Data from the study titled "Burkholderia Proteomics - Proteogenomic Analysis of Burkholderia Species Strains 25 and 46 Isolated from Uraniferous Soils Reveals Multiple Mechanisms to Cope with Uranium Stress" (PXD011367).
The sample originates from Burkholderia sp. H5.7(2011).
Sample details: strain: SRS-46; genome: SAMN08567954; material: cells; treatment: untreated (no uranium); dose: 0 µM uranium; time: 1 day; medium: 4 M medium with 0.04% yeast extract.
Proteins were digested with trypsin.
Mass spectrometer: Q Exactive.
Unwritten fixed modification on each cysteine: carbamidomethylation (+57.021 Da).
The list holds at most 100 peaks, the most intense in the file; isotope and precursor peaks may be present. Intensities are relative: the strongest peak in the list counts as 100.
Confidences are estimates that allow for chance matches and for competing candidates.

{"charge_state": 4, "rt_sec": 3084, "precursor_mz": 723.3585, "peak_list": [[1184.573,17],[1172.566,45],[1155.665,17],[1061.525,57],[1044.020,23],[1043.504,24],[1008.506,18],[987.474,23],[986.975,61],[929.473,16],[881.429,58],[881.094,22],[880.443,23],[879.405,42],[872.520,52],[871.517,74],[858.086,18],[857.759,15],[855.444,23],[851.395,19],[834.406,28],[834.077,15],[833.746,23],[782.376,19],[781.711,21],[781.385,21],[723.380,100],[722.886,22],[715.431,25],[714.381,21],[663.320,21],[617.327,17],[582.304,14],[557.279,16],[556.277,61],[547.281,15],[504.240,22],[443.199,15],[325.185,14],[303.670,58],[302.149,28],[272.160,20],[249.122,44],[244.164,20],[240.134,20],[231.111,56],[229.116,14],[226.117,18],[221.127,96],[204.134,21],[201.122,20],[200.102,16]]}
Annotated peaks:
ion	m/z
y2 +GK	204.134
y5 +GEN	504.240
y6 +I	617.327
y8 +DF	879.405
y16 2+	929.473
y17 2+ +D	986.975
y18 2+ +I	1043.504
y20 2+ +EQ(deam)	1172.566
y23 3+ +AGV	857.759
y24 3+ +A	881.429
b2 +FT	249.122
b6	547.281
b2-H2O	231.111
b3-H2O	302.149
a2	221.127
int(AAG)	200.102
int(VE-CO)	201.122
int(VE)	229.116
y23 3+ M+1	858.086
y17 2+ M+1	987.474
Interpretation: FTAAGVEQ(deam)IDYKDTETLKDFIGENGK 50%; else FTAAGVEQIDYKDTETLKDFIGENGK picked at isotope +1 35%; else another sequence or form 15%
The 1 Da shift has two readings: isotope or deamidation.
Neutral mass: 2889.405 Da